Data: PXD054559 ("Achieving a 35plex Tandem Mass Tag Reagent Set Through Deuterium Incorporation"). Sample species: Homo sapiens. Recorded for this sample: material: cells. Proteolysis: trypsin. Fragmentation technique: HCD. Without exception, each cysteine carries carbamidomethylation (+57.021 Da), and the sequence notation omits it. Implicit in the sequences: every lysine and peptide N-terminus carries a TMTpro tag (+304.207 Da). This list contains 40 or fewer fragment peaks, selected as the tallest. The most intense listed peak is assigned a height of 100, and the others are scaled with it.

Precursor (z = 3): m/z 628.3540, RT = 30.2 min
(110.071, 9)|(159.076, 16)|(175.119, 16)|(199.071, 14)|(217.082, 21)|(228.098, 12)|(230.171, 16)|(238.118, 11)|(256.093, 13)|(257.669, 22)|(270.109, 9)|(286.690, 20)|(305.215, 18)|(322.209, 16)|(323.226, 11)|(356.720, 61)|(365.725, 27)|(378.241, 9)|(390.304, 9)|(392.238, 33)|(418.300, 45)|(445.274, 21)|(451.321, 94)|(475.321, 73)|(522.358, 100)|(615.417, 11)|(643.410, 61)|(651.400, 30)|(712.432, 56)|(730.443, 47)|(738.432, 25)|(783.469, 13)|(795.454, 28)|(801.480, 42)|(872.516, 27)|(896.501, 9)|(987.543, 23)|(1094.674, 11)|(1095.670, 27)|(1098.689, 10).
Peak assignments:
m/z 451.321: y1 +K
m/z 522.358: y2 +A
m/z 651.400: y3 +E
m/z 738.432: y4 +S
m/z 795.454: y5 +G
m/z 896.501: y6 +T
m/z 418.300: b1 +L
m/z 475.321: b2 +G
m/z 643.410: b4 +PA
m/z 730.443: b5 +S
m/z 801.480: b6 +A
m/z 872.516: b7 +A
m/z 987.543: b8 +D
m/z 712.432: b5-H2O
m/z 783.469: b6-H2O
m/z 390.304: a1
m/z 615.417: a4
m/z 159.076: AS internal
m/z 199.071: DT-H2O internal
m/z 217.082: DT internal
m/z 305.215: whole tag
Rank 1: LGPASAADTGSEAK
Conf.: 0.99
PTMs: only the fixed ones | Chemical formula: C68[13C]14H137N17[15N]4O28 | Monoisotopic mass: 1882.0293 Da | Share of listed intensity explained: 68% | Bonds covered: 12 of 13 | Protein match: Telomeric repeat-binding factor 2-interacting protein 1 (TERF2IP, Q9NYB0) | Location: 101-114 | Protein's organism: Homo sapiens | Neutral mass: 1882.040 Da | Order not shown by the fragments: P3-A4